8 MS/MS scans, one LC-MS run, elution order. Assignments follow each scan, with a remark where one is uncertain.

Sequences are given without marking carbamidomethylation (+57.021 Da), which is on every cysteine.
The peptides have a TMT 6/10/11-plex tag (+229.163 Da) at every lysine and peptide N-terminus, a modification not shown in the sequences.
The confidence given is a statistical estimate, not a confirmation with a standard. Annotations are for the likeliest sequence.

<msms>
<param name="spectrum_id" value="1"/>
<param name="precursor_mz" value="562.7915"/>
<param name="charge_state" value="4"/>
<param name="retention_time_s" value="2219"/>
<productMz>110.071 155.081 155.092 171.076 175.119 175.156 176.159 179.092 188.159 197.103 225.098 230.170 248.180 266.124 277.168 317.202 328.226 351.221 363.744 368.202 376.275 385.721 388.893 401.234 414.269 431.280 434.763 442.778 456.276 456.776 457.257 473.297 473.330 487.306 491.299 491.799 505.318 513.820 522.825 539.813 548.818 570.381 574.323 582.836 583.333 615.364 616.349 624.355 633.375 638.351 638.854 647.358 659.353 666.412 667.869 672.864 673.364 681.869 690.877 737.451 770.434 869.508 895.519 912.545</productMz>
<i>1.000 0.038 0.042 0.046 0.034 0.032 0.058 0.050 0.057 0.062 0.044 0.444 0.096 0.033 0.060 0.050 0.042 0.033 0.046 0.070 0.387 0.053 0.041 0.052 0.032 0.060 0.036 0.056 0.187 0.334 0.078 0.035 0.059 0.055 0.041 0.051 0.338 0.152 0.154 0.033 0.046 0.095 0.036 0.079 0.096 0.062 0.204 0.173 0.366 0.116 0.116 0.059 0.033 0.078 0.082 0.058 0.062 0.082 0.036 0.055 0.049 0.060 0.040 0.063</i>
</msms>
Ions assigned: y(1) +K = 376.275 | y(2) +E = 505.318 | y(3) +Q = 633.375 | y(4) +H = 770.434 | y(4)++ = 385.721 | b(1) +S = 317.202 | b(2) +R = 473.297 | b(7) = 912.545 | b(7)++ = 456.776 | b(9)++ +PS = 548.818 | y(2)-H2O = 487.306 | y(3)-H2O = 615.364 | y(3)-NH3 = 616.349 | b(2)-NH3 = 456.276 | b(3)-NH3++ = 277.168 | b(4)-NH3 = 666.412 | b(5)-NH3 = 737.451 | b(7)-NH3 = 895.519 | b(9)-H2O++ = 539.813 | b(10)-H3PO4++ = 583.333 | b(11)-H3PO4++ = 647.358 | b(12)-H3PO4++ = 690.877 | GP internal = 155.081 | SH-CO internal = 197.103 | SH internal = 225.098 | HQ internal = 266.124 | immonium H = 110.071 | intact tag = 230.170
Possible peptides:
* SRPLATGPSS[Phospho]QSHQEK | possible
* SRPLATGPS[Phospho]SQSHQEK | possible

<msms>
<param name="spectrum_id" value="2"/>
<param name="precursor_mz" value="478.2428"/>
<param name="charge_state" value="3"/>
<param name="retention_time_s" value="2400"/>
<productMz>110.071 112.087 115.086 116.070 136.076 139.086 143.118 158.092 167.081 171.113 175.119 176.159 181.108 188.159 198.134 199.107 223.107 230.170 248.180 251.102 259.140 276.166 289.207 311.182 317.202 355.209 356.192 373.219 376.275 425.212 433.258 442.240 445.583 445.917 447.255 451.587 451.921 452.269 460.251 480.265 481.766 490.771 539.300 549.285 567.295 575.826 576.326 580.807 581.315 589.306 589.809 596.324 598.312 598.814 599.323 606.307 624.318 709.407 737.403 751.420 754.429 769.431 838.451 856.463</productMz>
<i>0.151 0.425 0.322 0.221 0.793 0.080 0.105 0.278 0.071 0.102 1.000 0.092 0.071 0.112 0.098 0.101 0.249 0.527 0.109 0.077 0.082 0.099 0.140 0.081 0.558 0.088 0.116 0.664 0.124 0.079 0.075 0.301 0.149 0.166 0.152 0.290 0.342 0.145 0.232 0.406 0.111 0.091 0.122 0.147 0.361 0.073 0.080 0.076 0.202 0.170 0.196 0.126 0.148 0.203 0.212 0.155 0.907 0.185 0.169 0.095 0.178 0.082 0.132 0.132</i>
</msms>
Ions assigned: y(1) +R = 175.119 | y(2) +T = 276.166 | y(3) +P = 373.219 | b(1) +S = 317.202 | b(2) +Y = 480.265 | b(3) +S = 567.295 | b(4) +G = 624.318 | b(5) +L = 737.403 | b(6)++ +R = 447.255 | y(1)-NH3 = 158.092 | y(2)-NH3 = 259.140 | y(3)-H2O = 355.209 | y(3)-NH3 = 356.192 | y(4)-H3PO4 = 442.240 | b(3)-H2O = 549.285 | b(4)-H2O = 606.307 | b(7)-H3PO4++ = 481.766 | a(1) = 289.207 | a(2) = 452.269 | a(3) = 539.300 | a(4) = 596.324 | a(5) = 709.407 | precursor-H3PO4+++ = 445.583 | GL-CO internal = 143.118 | GL internal = 171.113 | PT internal = 199.107 | YS-CO internal = 223.107 | YS internal = 251.102 | immonium R-NH3 = 112.087 | immonium Y = 136.076 | intact tag = 230.170 | precursor-H3PO4+++ iso1 = 445.917
Possible peptides:
* SYSGLRS[Phospho]PTR | confident
Backbone bonds with an ion: 9 of 9

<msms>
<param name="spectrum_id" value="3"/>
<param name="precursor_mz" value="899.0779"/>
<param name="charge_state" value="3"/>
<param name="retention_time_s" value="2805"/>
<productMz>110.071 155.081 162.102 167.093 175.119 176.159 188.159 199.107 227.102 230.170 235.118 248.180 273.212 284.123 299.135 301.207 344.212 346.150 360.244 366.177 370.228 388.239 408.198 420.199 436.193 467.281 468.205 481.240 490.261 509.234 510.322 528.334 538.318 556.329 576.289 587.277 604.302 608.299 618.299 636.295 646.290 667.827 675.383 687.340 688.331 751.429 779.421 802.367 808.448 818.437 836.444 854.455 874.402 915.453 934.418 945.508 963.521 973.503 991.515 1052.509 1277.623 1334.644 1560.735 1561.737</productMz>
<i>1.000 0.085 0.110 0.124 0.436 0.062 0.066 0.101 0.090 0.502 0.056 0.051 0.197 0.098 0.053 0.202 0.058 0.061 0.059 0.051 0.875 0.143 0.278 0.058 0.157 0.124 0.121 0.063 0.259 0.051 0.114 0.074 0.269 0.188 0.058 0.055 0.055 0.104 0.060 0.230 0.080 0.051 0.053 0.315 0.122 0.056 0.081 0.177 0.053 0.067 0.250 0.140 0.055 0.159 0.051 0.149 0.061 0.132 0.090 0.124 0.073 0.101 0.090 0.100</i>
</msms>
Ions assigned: y(1) +R = 175.119 | y(4) +SLD = 490.261 | y(5) +N = 604.302 | b(1) +A = 301.207 | b(2) +S[Phospho] = 468.205 | b(4) +PA = 636.295 | b(8) = 934.418 | y(5)-NH3 = 587.277 | y(6)-CH4SO = 687.340 | y(7)-CH4SO = 802.367 | y(8)-CH4SO = 915.453 | y(9)-CH4SO = 1052.509 | y(12)-CH4SO = 1277.623 | y(13)-CH4SO = 1334.644 | y(15)-CH4SO = 1560.735 | b(2)-H3PO4 = 370.228 | b(3)-H3PO4 = 467.281 | b(4)-H3PO4 = 538.318 | b(7)-H3PO4 = 779.421 | b(8)-H3PO4 = 836.444 | b(9)-H3PO4 = 973.503 | a(1) = 273.212 | a(4) = 608.299 | PG internal = 155.081 | PE-CO internal = 199.107 | PE internal = 227.102 | HP internal = 235.118 | PEG internal = 284.123 | PGSG internal = 299.135 | HLD internal = 366.177 | PGSGH internal = 436.193 | PEGPGA internal = 509.234 | immonium H = 110.071 | intact tag = 230.170 | y(15)-CH4SO iso1 = 1561.737
Possible peptides:
* AS[Phospho]PAPGSGHPEGPGAHLDM[Oxidation]NSLDR | probable
Backbone bonds with an ion: 7 of 23

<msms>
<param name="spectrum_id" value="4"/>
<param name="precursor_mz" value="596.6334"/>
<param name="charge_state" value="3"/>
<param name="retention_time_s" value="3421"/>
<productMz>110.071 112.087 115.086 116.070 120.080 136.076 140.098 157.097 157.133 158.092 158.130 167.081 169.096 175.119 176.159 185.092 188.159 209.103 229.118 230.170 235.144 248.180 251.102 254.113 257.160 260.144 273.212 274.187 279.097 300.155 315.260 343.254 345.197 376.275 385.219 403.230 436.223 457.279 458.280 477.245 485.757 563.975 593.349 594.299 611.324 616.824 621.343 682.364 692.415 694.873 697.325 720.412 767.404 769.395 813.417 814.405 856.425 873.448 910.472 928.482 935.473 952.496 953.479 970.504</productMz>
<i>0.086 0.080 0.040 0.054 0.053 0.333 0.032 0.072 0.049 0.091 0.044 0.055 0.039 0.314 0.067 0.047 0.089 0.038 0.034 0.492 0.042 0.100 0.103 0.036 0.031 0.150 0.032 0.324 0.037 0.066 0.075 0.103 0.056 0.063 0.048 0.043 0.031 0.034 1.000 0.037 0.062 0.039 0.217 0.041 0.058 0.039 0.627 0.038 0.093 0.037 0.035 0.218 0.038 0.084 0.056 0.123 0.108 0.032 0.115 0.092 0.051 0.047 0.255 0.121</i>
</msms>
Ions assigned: y(1) +R = 175.119 | y(2) +V = 274.187 | y(3) +E = 403.230 | b(1) +L = 343.254 | b(2) +D = 458.280 | b(3) +Y = 621.343 | b(4) +V = 720.412 | y(1)-NH3 = 158.092 | y(2)-NH3 = 257.160 | y(3)-H2O = 385.219 | y(8)-H3PO4 = 873.448 | y(9)-H3PO4 = 970.504 | y(9)-H3PO4++ = 485.757 | y(11)-H3PO4++ = 616.824 | a(1) = 315.260 | a(3) = 593.349 | a(4) = 692.415 | precursor-H3PO4+++ = 563.975 | PS-CO internal = 157.097 | PS-H2O internal = 167.081 | PS internal = 185.092 | EV internal = 229.118 | DY-CO internal = 251.102 | DY internal = 279.097 | immonium R-NH3 = 112.087 | immonium Y = 136.076 | intact tag = 230.170
Possible peptides:
* LDYVPSSAS[Phospho]REVR | unlikely
* LDYVPS[Phospho]SASREVR | unlikely
* LDYVPSS[Phospho]ASREVR | unlikely

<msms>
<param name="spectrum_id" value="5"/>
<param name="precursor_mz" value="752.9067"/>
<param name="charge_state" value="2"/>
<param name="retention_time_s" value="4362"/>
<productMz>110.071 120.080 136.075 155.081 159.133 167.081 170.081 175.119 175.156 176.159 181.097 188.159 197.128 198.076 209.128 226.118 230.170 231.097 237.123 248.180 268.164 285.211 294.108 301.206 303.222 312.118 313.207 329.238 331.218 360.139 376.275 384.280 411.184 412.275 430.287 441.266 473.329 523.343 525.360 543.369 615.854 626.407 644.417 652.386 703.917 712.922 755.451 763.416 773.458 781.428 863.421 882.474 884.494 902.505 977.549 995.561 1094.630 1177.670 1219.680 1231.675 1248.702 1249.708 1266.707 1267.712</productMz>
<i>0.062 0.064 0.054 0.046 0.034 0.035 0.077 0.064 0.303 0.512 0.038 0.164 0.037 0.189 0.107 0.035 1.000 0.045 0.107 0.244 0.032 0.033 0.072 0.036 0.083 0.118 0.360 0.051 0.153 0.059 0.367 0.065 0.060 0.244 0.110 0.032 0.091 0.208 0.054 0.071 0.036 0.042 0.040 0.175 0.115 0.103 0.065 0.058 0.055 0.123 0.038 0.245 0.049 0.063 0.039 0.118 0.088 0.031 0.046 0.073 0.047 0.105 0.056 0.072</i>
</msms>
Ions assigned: y(1) +K = 376.275 | y(2) +F = 523.343 | y(3) +E = 652.386 | y(4) +E = 781.428 | y(5) +T = 882.474 | y(6) +I = 995.561 | y(7) +V = 1094.630 | b(1) +T[Phospho] = 411.184 | y(4)-H2O = 763.416 | y(6)-H2O = 977.549 | b(2)-H3PO4 = 412.275 | b(3)-H3PO4 = 525.360 | b(4)-H3PO4 = 626.407 | b(5)-H3PO4 = 755.451 | b(6)-H3PO4 = 884.494 | precursor-H3PO4++ = 703.917 | TEE internal = 360.139 | immonium F = 120.080 | intact tag = 230.170
Possible peptides:
* T[Phospho]VITEEFK | confident
Backbone bonds with an ion: 7 of 7
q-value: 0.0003

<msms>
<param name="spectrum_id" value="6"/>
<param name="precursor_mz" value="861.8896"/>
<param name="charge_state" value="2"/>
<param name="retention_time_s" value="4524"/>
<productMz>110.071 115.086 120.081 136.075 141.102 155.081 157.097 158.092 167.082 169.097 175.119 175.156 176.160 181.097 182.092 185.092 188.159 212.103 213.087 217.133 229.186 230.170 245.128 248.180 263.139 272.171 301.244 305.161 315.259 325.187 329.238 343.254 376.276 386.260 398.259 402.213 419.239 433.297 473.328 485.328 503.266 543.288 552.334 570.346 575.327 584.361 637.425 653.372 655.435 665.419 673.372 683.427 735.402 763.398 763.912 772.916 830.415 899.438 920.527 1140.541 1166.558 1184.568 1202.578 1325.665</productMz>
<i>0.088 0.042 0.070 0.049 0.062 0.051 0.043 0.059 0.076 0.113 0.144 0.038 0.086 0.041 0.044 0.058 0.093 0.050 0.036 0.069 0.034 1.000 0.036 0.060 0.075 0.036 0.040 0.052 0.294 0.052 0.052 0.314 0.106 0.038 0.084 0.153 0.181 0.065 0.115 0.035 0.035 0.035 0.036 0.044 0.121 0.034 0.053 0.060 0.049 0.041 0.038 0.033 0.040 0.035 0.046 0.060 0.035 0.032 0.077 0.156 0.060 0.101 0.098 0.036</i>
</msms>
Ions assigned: y(1) +R = 175.119 | y(3) +PF = 419.239 | y(5) +GV = 575.327 | b(1) +L = 343.254 | y(1)-NH3 = 158.092 | y(2)-NH3 = 305.161 | y(3)-NH3 = 402.213 | y(8)-H3PO4 = 830.415 | a(1) = 315.259 | immonium F = 120.081 | intact tag = 230.170
Possible peptides:
* LPS[Phospho]TSGS[Phospho]EGVPFR | unlikely
* LPSTS[Phospho]GS[Phospho]EGVPFR | unlikely
* LPS[Phospho]TS[Phospho]GSEGVPFR | unlikely
* LPST[Phospho]SGS[Phospho]EGVPFR | unlikely

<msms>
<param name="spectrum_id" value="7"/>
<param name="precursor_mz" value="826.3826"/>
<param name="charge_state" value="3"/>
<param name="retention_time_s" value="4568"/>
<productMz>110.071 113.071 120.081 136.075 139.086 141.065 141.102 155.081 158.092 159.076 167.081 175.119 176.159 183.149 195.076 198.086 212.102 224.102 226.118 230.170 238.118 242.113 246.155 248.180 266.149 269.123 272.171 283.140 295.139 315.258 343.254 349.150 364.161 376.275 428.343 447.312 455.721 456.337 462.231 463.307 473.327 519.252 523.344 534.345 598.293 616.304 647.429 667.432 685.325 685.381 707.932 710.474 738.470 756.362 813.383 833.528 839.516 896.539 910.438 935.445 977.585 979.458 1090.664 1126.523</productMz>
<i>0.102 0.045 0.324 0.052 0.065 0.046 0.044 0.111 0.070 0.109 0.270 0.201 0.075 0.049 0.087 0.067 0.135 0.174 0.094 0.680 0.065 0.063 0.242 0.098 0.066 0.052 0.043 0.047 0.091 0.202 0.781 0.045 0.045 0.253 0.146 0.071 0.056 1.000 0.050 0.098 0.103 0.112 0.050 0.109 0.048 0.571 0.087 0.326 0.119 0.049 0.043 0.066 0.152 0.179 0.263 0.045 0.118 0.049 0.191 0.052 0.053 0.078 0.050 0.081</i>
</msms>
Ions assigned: y(1) +R = 175.119 | y(2) +A = 246.155 | y(4) +SE = 462.231 | y(5) +G = 519.252 | y(6) +P = 616.304 | b(1) +L = 343.254 | b(2) +I = 456.337 | b(4) +PN = 667.432 | b(5) +A = 738.470 | b(6) +T = 839.516 | b(7) +G = 896.539 | y(1)-NH3 = 158.092 | y(6)-H2O = 598.293 | y(7)-H3PO4 = 685.325 | y(8)-H3PO4 = 756.362 | y(9)-H3PO4 = 813.383 | y(10)-H3PO4 = 910.438 | y(10)-H3PO4++ = 455.721 | a(1) = 315.258 | a(2) = 428.343 | a(5) = 710.474 | TG-H2O internal = 141.065 | PG internal = 155.081 | TG internal = 159.076 | PN internal = 212.102 | PGS-H2O internal = 224.102 | PGA internal = 226.118 | PGS internal = 242.113 | PNA internal = 283.140 | immonium F = 120.081 | intact tag = 230.170
Possible peptides:
* LIPNATGTGTFS[Phospho]PGAS[Phospho]PGSEAR | likely
* LIPNATGT[Phospho]GTFSPGAS[Phospho]PGSEAR | unlikely
* LIPNATGTGT[Phospho]FSPGAS[Phospho]PGSEAR | unlikely

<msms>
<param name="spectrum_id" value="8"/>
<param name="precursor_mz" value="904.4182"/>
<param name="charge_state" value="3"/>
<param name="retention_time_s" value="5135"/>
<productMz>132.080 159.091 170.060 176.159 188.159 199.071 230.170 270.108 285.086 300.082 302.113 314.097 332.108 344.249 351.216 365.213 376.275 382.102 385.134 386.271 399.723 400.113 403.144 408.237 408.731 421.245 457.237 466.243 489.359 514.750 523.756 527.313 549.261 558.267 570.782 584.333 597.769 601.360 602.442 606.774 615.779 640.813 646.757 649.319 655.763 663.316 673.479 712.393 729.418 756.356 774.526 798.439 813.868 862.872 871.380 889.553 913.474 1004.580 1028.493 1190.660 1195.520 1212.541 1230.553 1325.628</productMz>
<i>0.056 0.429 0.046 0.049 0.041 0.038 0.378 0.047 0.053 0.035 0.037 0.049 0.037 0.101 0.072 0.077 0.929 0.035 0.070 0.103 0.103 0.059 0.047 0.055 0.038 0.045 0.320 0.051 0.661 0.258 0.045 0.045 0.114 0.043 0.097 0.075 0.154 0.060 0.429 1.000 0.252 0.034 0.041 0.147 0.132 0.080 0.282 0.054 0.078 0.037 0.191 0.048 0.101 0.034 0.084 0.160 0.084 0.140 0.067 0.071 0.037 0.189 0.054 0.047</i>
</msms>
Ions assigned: y(1) +K = 376.275 | y(2) +I = 489.359 | y(3) +L = 602.442 | y(4) +A = 673.479 | y(5) +T = 774.526 | y(6) +D = 889.553 | y(7) +D = 1004.580 | y(8) +W = 1190.660 | b(1) +R = 386.271 | b(4) +GTG = 601.360 | b(5) +Q = 729.418 | b(5)++ = 365.213 | b(3)-NH3 = 527.313 | b(4)-NH3 = 584.333 | b(5)-NH3 = 712.393 | b(6)-H3PO4 = 798.439 | b(6)-H3PO4++ = 399.723 | b(7)-H3PO4 = 913.474 | b(7)-H3PO4++ = 457.237 | b(8)-H3PO4 = 1028.493 | b(8)-H3PO4++ = 514.750 | b(10)-H3PO4++ = 655.763 | WD internal = 302.113 | DDT-H2O internal = 314.097 | DDT internal = 332.108 | DDTA internal = 403.144 | immonium W = 159.091 | intact tag = 230.170
Possible peptides:
* RGTGQS[Phospho]DDS[Phospho]DIWDDTALIK | confident
Backbone bonds with an ion: 11 of 18

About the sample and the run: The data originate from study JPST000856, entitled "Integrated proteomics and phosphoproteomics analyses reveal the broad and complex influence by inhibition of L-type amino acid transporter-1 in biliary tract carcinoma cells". The specimen is from Homo sapiens. Conditions of this sample: strain: KKU-100; material: biliary tract cancer cells; extract: IMAC phosphopeptide enrichment. Peptides were produced with trypsin as the protease. MS/MS acquired on Q Exactive.